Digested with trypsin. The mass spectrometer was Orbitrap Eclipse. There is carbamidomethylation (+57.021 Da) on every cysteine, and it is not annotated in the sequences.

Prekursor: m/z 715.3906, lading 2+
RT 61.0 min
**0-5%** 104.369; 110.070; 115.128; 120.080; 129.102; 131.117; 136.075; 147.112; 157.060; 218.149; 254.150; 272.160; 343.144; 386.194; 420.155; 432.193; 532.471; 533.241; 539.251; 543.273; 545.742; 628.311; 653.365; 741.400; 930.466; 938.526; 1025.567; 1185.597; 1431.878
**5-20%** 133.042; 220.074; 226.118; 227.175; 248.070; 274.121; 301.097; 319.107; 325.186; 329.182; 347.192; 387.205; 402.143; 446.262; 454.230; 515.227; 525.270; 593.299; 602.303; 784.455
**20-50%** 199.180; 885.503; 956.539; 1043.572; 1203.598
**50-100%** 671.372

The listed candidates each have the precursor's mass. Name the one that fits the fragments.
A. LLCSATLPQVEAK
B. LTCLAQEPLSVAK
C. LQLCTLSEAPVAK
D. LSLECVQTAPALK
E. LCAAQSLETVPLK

Answer: A
Matched b and y ions: 13 for A, 2 for B, 2 for C, 1 for D and 2 for E.

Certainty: high
Interpreted peaks:
129.102,y1-H2O
133.042,immonium C(cam)
147.112,y1
199.180,a2
218.149,y2
220.074,internal-CS-CO
226.118,internal-PQ
227.175,b2
248.070,internal-CS
274.121,internal-LC
301.097,internal-CSA-H2O
319.107,internal-CSA
325.186,internal-PQV
329.182,y3-H2O
347.192,y3
387.205,b3
420.155,internal-CSAT
432.193,internal-LCSA
446.262,y4
454.230,internal-PQVE
525.270,internal-PQVEA
593.299,y11-H2O++
602.303,y11++
628.311,b6-H2O
653.365,y6-H2O
671.372,y6
741.400,b7-H2O
784.455,y7
885.503,y8
938.526,y9-H2O
956.539,y9
1025.567,y10-H2O
1043.572,y10
1185.597,y11-H2O
1203.598,y11